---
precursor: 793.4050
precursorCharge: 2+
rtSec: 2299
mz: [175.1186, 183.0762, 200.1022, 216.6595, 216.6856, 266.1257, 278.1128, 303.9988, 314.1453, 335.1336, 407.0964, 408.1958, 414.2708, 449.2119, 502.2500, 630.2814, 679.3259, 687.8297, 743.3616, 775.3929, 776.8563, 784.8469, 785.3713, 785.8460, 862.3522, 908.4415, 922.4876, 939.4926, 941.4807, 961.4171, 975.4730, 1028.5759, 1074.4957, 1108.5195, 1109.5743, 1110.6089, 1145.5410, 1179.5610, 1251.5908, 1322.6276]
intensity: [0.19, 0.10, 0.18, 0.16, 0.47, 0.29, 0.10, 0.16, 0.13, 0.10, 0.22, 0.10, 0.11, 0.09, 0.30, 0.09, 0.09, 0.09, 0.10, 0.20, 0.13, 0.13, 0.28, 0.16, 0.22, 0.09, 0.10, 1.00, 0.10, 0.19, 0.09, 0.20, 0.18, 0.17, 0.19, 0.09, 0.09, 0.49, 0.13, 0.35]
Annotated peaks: y7 743.36, y9 +PV 939.49, y11 +GI 1109.57, b2 +AQ 200.10, b3 +N 314.15, b2-NH3 183.08, b6-NH3 630.28, NYG internal 335.13
Proposed peptide: AQNYGIPVASHAETK
Match confidence: high, 90%
PTMs: none; Elemental formula: C69H108N20O23; Theoretical neutral mass: 1584.7896 Da; Intensity explained: 25%; Bond coverage: 5 of 14; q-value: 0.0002; Species: Bos taurus; Precursor neutral mass: 1584.795 Da

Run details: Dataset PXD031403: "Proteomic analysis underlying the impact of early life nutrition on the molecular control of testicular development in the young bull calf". The sample derives from Bos taurus. Testis tissue homogenized, digested with PreOmics iST kit; label-free DDA on Q Exactive HF-X with M-Class UPLC, C18 column, 85 min gradient. Cleavage enzyme: trypsin. These are HCD spectra.